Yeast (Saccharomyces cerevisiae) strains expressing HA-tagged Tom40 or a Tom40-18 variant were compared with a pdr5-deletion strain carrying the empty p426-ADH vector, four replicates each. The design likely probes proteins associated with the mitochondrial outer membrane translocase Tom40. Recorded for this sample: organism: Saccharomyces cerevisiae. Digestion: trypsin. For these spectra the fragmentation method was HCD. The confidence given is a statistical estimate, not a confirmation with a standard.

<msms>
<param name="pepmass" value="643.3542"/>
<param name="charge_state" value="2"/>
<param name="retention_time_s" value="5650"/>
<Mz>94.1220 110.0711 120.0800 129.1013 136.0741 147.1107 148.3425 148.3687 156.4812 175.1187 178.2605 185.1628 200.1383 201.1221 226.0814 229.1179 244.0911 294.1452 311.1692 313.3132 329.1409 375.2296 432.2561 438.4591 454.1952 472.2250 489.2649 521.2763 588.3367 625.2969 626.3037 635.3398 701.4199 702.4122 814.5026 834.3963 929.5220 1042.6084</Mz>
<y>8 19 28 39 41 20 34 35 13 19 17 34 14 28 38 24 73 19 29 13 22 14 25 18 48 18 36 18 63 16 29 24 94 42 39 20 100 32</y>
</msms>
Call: ENIDIIVNDLK
Estimated probability: 99%
Close rivals: none close
Explained intensity: 54%
Bonds covered: 8 of 10
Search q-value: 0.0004
Explained peaks:
- 147.1107: y1
- 375.2296: y3
- 489.2649: y4
- 588.3367: y5
- 701.4199: y6
- 814.5026: y7
- 929.5220: y8
- 1042.6084: y9
- 244.0911: b2
- 129.1013: y1-H2O
- 226.0814: b2-H2O
- 454.1952: b4-H2O
- 201.1221: internal ID-CO
- 229.1179: internal ID